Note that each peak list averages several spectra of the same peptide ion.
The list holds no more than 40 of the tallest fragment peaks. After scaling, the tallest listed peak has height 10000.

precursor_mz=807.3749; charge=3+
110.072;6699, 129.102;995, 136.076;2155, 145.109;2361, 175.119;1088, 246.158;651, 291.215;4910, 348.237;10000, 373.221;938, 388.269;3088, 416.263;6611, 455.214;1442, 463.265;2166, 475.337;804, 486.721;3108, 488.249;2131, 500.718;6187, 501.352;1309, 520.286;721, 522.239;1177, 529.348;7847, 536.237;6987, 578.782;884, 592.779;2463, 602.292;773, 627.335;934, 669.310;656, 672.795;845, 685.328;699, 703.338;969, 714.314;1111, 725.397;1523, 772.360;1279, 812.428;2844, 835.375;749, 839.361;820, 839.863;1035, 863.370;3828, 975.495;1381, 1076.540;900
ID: [iTRAQ4plex]-LDDNTC[Carbamidomethyl]HAIC[Carbamidomethyl]TYSVYDGK[iTRAQ4plex] - 99%
Modifications: an iTRAQ 4-plex tag on the N-terminus, carbamidomethylation on C6, carbamidomethylation on C10 and an iTRAQ 4-plex tag on K18
Bonds covered: 15 of 17
Protein's organism: Plasmodium falciparum
Order taken from the database: L1-D2, V14-Y15
Marked peaks: 348.237: y2, 536.237: b8^2, 110.072: Imm-H, 500.718: b7^2, 291.215: y1, 863.370: b6, 812.428: y6, 592.779: b9^2, 145.109: whole tag, 463.265: y3, 136.076: Imm-Y, 488.249: b3, 725.397: y5, 975.495: y7, 714.314: b11-18^2, 839.863: b13-18^2 M+1, 703.338: b5, 373.221: b2, 1076.540: y8, 672.795: b10^2, 839.361: b13-18^2, 602.292: b4, 835.375: a6, 685.328: b5-18

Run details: The sample was prepared from Plasmodium falciparum. Precursor fragmentation: HCD.